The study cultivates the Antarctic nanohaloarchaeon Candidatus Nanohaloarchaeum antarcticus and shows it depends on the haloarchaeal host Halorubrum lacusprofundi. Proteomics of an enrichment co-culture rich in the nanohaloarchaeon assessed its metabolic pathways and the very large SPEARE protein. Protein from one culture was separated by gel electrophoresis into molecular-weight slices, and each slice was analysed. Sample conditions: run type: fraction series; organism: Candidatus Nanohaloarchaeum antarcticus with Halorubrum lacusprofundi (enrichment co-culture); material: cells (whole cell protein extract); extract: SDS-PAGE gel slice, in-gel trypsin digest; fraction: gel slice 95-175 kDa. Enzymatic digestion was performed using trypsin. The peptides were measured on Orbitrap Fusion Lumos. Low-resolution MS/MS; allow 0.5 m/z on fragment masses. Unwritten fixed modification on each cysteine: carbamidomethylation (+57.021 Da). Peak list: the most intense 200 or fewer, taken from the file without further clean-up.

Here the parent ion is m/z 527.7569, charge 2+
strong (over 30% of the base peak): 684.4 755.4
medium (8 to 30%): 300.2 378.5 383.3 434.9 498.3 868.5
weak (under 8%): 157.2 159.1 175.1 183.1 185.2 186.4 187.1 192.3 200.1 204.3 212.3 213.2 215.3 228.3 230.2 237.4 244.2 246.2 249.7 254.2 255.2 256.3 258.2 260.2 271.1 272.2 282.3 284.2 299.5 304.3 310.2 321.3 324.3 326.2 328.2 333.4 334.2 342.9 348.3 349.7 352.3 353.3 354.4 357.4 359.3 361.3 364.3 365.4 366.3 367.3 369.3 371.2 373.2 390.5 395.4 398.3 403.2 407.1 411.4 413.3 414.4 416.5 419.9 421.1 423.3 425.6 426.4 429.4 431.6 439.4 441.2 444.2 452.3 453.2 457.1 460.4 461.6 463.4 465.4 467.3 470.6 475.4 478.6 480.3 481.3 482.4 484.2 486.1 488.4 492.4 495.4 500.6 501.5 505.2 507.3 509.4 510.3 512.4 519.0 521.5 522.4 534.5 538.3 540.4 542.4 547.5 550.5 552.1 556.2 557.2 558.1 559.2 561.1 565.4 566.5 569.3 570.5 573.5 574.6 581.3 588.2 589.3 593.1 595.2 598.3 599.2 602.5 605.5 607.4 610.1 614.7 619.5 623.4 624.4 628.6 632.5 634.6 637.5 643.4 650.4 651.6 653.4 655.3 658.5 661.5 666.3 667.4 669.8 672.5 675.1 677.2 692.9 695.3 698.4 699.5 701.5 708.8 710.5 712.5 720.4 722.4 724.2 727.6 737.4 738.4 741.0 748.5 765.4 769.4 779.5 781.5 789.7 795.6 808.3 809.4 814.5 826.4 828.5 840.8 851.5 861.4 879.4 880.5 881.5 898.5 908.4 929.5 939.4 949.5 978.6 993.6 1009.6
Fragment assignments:
383.3 → y3 +HAR
498.3 → y4 +D
684.4 → y5 +W
342.9 → y5++
755.4 → y6 +A
378.5 → y6++
868.5 → y7 +I
434.9 → y7++
470.6 → y8++ +A
187.1 → b2 +DA
300.2 → b3 +I
371.2 → b4 +A
667.4 → y5-NH3
738.4 → y6-NH3
272.2 → a3
519.0 → precursor-H2O++
Best candidate: DAIAWDHAR - confident
PTMs: none; Chemical formula: C46H67N15O14; Calculated monoisotopic mass: 1053.4992 Da; Precursor mass error: +0.1 ppm; Explained intensity: 71%; Cleavages seen: 6 of 8; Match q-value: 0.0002; Observed mass: 1053.499 Da; Order taken from the database: H7-R9